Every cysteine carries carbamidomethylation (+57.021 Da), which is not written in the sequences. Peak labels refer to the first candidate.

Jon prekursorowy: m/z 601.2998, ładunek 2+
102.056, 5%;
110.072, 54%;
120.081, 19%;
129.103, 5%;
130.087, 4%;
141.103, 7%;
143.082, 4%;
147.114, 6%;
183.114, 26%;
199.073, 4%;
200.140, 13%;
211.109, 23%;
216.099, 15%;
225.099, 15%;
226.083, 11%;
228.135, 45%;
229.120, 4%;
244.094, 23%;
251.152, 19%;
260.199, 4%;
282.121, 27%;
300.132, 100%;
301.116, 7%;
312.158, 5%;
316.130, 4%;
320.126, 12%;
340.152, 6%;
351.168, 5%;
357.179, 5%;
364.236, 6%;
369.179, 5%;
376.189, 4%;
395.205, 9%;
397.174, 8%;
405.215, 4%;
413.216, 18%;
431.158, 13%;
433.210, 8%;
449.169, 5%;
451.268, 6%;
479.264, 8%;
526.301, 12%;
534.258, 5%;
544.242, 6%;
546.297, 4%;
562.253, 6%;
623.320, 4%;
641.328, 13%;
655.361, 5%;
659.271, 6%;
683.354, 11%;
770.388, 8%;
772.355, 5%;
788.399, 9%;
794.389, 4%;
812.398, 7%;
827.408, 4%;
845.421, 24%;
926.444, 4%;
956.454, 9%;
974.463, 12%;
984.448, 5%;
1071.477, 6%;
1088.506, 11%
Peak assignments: 300.132 -> y3 | 413.216 -> y4 | 526.301 -> y5 | 641.328 -> y6 | 788.399 -> y7 | 845.421 -> y8 | 974.463 -> y9 | 1088.506 -> y10 | 228.135 -> b2 | 357.179 -> b3 | 282.121 -> y3-H2O | 395.205 -> y4-H2O | 623.320 -> y6-H2O | 770.388 -> y7-H2O | 827.408 -> y8-H2O | 956.454 -> y9-H2O | 1071.477 -> y10-NH3 | 211.109 -> b2-NH3 | 340.152 -> b3-NH3 | 397.174 -> b4-NH3 | 544.242 -> b5-NH3 | 659.271 -> b6-NH3 | 772.355 -> b7-NH3 | 200.140 -> a2 | 216.099 -> int. NE-CO | 225.099 -> int. HS | 226.083 -> int. NE-H2O | 229.120 -> int. DL | 244.094 -> int. NE | 251.152 -> int. LH | 301.116 -> int. NEG | 320.126 -> int. GFD | 364.236 -> int. LLH | 376.189 -> int. FDL | 433.210 -> int. GFDL | 449.169 -> int. EGFD | 451.268 -> int. LLHS | 479.264 -> int. DLLH | 102.056 -> immonium E | 110.072 -> immonium H | 120.081 -> immonium F
Likeliest peptide: INEGFDLLHSG - secure
Modified residues: none | Calculated mass: 1200.5775 Da | Error: +6.3 ppm | Order not shown by the fragments: H9-G11

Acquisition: The sample was sourced from Homo sapiens. Sample details: clinical group: histologically normal; time: adult; material: liver; extract: basic reversed-phase peptide fractionation; method: basic reversed-phase fractionation, LTQ Orbitrap Velos; fraction: 08. Precursors were fragmented using HCD.